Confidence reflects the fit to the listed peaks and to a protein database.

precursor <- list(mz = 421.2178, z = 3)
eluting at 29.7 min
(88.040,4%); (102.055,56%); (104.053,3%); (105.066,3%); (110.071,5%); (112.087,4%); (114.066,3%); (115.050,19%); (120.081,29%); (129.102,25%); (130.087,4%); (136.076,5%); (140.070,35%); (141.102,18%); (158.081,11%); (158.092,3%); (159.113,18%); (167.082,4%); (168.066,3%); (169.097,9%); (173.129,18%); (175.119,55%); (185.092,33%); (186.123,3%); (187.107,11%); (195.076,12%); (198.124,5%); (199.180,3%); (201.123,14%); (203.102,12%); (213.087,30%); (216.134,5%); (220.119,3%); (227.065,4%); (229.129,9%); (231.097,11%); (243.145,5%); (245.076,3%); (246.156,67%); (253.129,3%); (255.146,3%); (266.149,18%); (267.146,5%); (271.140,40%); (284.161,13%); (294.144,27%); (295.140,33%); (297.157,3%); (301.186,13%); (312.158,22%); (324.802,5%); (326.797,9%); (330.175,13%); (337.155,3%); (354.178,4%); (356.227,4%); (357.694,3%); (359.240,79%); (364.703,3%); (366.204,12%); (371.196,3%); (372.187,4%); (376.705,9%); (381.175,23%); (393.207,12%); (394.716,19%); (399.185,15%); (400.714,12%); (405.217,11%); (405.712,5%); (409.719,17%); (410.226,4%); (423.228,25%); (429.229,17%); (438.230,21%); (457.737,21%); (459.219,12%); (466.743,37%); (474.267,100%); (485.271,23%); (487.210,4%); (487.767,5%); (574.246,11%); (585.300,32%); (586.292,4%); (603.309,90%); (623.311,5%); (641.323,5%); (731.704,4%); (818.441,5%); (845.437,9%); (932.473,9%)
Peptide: ETVSK(+114.04)EDLAR (very high)
Modified residues: a diglycine remnant of ubiquitin on K5
Molecular formula: C51H88N16O21
Calculated mass: 1260.6310 Da
Precursor mass error: +0.5 ppm
Intensity explained: 56%
Cleavages seen: 8 of 9
Species: Mus musculus
Observed mass: 1260.632 Da
Peak annotations: imm(D) at 88.040, a1 at 102.055, imm(R-NH3) at 112.087, y1-NH3 at 158.092, internal-VS-CO at 159.113, internal-VS-H2O at 169.097, internal-TV-CO at 173.129, y1 at 175.119, internal-VS at 187.107, internal-TV at 201.123, a2 at 203.102, b2-H2O at 213.087, internal-ED-H2O at 227.065, y2-NH3 at 229.129, b2 at 231.097, internal-ED at 245.076, y2 at 246.156, b3-H2O at 312.158, b5++ at 330.175, internal-K(+114.04)E-H2O at 354.178, y3 at 359.240, internal-K(+114.04)E at 372.187, b4-H2O at 399.185, y6++ at 423.228, y7-H2O++ at 457.737, internal-SK(+114.04)E at 459.219, y7++ at 466.743, y4 at 474.267, internal-SK(+114.04)ED at 574.246, y5-H2O at 585.300, y5 at 603.309, b5-H2O at 641.323, y7 at 932.473

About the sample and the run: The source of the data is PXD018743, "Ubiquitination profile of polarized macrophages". In terms of species, the sample is from Mus musculus. Conditions of this sample: material: macrophages; treatment: interleukin-4; extract: K-ε-GG ubiquitin remnant peptide enrichment. Cleavage enzyme: trypsin. Mass spectrometer Q Exactive, fragmentation HCD.